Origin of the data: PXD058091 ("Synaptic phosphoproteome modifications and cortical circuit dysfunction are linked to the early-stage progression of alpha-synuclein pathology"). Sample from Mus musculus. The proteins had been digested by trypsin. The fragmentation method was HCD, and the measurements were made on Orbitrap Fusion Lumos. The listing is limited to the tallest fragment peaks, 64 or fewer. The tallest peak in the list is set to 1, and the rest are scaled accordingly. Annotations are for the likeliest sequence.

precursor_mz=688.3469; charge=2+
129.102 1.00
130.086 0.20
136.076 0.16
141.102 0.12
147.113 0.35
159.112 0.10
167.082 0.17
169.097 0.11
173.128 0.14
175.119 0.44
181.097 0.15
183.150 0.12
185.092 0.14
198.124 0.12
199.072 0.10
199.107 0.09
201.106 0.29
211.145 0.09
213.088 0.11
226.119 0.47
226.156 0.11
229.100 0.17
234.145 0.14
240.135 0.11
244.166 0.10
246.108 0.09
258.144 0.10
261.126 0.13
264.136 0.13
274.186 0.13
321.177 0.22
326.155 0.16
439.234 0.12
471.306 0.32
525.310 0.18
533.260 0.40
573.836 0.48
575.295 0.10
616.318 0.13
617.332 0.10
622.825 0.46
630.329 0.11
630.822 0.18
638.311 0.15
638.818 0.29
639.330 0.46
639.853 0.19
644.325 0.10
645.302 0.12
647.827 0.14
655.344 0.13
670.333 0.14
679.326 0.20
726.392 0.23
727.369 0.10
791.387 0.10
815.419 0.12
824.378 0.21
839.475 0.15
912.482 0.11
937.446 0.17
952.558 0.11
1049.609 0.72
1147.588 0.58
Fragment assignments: {"y1": 175.12, "y4": 471.31, "y5": 638.31, "y7": 824.38, "y8": 937.45, "y10": 1147.59, "y11(2+)": 622.83, "b2": 229.10, "b3": 326.16, "b4": 439.23, "y6-H3PO4": 655.34, "y7-H3PO4": 726.39, "y8-H3PO4": 839.48, "y9-H3PO4": 952.56, "y10-H3PO4": 1049.61, "y10-H3PO4(2+)": 525.31, "y11-H3PO4(2+)": 573.84, "a2": 201.11, "prec-H2O(2+)": 679.33, "int PL-CO": 183.15, "int PL": 211.15, "int PK": 226.16}
Proposed sequence: MPPLIADS[Phospho]PKAR (99%)
Modifications: phosphorylation on S8; Elemental formula: C57H99N16O19PS; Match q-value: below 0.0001; Protein: 5'-AMP-activated protein kinase catalytic subunit alpha-2 (Prkaa2, Q8BRK8)